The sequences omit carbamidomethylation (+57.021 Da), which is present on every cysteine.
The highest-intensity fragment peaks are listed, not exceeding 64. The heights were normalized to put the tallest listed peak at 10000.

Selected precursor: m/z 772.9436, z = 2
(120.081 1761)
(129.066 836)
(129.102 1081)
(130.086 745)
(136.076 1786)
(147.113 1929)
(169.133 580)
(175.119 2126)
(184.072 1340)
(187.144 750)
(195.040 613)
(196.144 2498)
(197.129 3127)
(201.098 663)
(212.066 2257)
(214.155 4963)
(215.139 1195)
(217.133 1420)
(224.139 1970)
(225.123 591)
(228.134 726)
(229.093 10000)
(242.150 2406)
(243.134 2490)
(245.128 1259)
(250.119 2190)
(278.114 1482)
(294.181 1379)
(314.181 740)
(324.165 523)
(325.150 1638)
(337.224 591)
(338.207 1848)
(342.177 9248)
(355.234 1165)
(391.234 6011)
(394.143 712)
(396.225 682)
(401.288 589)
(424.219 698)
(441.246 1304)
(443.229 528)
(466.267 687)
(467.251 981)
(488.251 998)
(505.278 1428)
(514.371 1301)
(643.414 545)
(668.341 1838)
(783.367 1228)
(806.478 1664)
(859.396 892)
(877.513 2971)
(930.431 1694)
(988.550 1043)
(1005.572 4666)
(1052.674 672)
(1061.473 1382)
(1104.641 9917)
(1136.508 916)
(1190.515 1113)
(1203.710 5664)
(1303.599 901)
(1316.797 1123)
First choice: NNLVVQAYEIILR (confident)
Modifications: none
Elemental formula: C70H117N19O20
Precursor error: +0.3 ppm
Share of listed intensity explained: 53%
Bonds covered: 10 of 12
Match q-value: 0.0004
Precursor neutral mass: 1543.873 Da
Annotated peaks: 136.08 Imm-Y; 175.12 y1; 201.10 a2; 212.07 b2-NH3; 215.14 internal EI-CO; 225.12 internal EI-H2O; 228.13 internal NL; 229.09 b2; 243.13 internal EI; 314.18 a3; 324.17 b3-H2O; 325.15 b3-NH3; 342.18 b3; 401.29 y3; 424.22 b4-NH3; 441.25 b4; 514.37 y4; 643.41 y5; 806.48 y6; 877.51 y7; 988.55 y8-NH3; 1005.57 y8; 1104.64 y9; 1203.71 y10; 1316.80 y11

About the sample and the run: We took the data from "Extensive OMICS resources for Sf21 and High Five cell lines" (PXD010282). Species listed for the study: Spodoptera frugiperda and Trichoplusia ni. Experimental condition: strain: Sf21; material: cells; extract: tryptic peptides, high pH reversed-phase prefractionated; method: MaxQuant Andromeda peak list, HCD FTMS. For digestion, trypsin was used. The software merged each recognised isotope cluster into one peak at charge 1.